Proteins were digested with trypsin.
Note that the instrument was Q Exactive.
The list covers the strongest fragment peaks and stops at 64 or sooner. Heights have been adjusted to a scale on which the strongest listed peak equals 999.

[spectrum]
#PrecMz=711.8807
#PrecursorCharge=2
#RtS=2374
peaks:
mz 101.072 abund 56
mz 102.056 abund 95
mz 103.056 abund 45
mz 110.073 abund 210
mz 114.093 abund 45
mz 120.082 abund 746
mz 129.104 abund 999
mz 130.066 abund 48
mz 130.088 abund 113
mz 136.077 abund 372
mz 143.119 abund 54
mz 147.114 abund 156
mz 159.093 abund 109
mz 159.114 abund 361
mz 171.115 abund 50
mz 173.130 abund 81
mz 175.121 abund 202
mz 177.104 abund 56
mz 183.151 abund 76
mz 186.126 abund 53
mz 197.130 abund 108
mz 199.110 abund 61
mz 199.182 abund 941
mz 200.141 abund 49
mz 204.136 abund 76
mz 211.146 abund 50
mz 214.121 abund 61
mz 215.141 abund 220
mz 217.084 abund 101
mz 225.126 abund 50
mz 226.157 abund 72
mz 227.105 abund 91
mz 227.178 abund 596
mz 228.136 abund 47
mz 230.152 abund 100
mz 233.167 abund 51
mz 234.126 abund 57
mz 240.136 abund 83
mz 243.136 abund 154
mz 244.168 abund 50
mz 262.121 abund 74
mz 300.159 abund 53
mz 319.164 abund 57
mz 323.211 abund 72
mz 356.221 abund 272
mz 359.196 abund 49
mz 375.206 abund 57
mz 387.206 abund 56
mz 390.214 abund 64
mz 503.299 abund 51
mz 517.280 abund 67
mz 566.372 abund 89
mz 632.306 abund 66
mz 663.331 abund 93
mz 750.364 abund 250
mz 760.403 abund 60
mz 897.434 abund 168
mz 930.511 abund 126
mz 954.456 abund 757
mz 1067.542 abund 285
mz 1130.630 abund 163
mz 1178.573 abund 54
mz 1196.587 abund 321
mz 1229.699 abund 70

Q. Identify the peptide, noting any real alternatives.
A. LIEIGFSC[Carbamidomethyl]LNTR, probability 0.90

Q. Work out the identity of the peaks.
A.
* 175.121 = y1
* 390.214 = y3
* 503.299 = y4
* 663.331 = y5
* 750.364 = y6
* 897.434 = y7
* 954.456 = y8
* 1067.542 = y9
* 1196.587 = y10
* 227.178 = b2
* 356.221 = b3
* 1178.573 = y10-H2O
* 199.182 = a2
* 143.119 = internal-IG-CO
* 171.115 = internal-IG
* 200.141 = internal-LN-CO
* 215.141 = internal-IE-CO
* 225.126 = internal-IE-H2O
* 228.136 = internal-LN
* 243.136 = internal-IE
* 300.159 = internal-EIG
* 102.056 = imm(E)
* 120.082 = imm(F)

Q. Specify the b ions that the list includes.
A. b2 and b3.

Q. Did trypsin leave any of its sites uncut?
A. Missed cleavages: none.

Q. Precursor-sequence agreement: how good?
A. theoretical_mz=711.8741; error=+9.2 ppm.

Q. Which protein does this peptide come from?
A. Glycylpeptide N-tetradecanoyltransferase (NMT, Q8ILW6), residues 221 to 232.